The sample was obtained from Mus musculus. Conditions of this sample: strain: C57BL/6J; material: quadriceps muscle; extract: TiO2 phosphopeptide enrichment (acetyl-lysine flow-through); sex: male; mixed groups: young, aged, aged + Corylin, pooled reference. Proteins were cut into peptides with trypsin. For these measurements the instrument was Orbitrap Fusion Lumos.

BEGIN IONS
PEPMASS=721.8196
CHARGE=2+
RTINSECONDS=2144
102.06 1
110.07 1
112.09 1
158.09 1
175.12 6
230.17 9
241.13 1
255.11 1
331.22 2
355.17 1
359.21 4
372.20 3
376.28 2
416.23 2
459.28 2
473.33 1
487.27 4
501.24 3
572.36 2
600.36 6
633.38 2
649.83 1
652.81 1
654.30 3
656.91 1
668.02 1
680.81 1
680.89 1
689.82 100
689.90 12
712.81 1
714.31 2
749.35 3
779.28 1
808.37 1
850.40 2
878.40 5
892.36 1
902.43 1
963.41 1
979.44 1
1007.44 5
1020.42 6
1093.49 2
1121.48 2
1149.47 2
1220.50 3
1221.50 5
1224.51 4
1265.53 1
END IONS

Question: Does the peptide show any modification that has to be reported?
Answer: Affirmative: a TMT 6/10/11-plex tag on the N-terminus, methylthio (MMTS) blocking on C5 and oxidation on M9.

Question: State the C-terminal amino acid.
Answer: Arginine, written R.

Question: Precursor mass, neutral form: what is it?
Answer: 1441.625 Da, which is the difference m/z − 1.00728 multiplied by 2.

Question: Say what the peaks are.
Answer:
  102.06 E immonium
  112.09 R-NH3 immonium
  158.09 y1-NH3
  175.12 y1
  230.17 intact tag
  331.22 a1
  359.21 b1
  372.20 y3-CH4SO
  416.23 b2
  459.28 a3
  487.27 b3
  501.24 y4-CH4SO
  572.36 a4
  600.36 b4
  689.82 parent-CH4SO 2+
  712.81 parent-H2O 2+
  749.35 b5
  779.28 y6-CH4SO
  850.40 a6
  878.40 b6
  892.36 y7-CH4SO
  963.41 y8-CH4SO
  979.44 a7
  1007.44 b7
  1020.42 y9-CH4SO
  1093.49 a8
  1121.48 b8

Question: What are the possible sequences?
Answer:
1) (+229.16)-EGALC(+45.99)EENM(+15.99)R (0.99)

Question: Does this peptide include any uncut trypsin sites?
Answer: No missed cleavages.

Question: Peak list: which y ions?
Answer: y1.

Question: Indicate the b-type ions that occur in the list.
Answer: b1, b2, b3, b4, b5, b6, b7 and b8.

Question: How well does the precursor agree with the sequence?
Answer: Calculated m/z 721.8174 implies an error of +3.0 ppm.